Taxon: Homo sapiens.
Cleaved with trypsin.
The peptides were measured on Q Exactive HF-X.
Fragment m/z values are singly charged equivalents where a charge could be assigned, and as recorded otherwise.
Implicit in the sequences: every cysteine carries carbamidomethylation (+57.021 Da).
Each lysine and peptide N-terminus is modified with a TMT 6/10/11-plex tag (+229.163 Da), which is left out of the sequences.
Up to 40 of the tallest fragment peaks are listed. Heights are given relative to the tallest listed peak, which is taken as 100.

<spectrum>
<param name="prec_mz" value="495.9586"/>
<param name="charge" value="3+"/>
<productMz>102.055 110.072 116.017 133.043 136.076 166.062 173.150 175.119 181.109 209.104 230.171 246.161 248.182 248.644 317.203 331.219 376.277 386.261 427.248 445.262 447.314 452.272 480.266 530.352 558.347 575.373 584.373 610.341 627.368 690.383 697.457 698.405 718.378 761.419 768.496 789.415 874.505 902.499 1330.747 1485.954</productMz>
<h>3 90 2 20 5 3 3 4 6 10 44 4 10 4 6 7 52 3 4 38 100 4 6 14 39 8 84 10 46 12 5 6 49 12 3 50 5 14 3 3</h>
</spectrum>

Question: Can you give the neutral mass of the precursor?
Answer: Neutral mass = 3 × (m/z − 1.00728) = 1484.854 Da.

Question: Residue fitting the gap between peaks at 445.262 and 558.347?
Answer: The distance between the peaks is 113.085, which fits the residue mass of leucine or isoleucine (L/I), 113.084.

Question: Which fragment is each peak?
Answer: y1 376.277, y2 447.314, y3 584.373, y4 697.457, y5 768.496, b1 331.219, b2 445.262, b3 558.347, b4 718.378, b5 789.415, b6 902.499, b2-H2O 427.248, a3 530.352, a4 690.383, a5 761.419, a6 874.505, internal HA-CO 181.109, internal HA 209.104, immonium H 110.072, immonium C(cam) 133.043, tag ion 230.171

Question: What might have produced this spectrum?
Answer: TNLCAIHAK
Conf.: 99%
Other possibilities: -

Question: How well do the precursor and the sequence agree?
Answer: The calculated value is m/z 495.9586, and the resulting error is 0.0 ppm.

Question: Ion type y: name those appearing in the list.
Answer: y1, y2, y3, y4 and y5.

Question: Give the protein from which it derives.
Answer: Histone H3.3 (H3-3A, P84243), residues 108 to 116; number of other genes with the same peptide: 4.

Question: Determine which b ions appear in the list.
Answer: b1, b2, b3, b4, b5 and b6.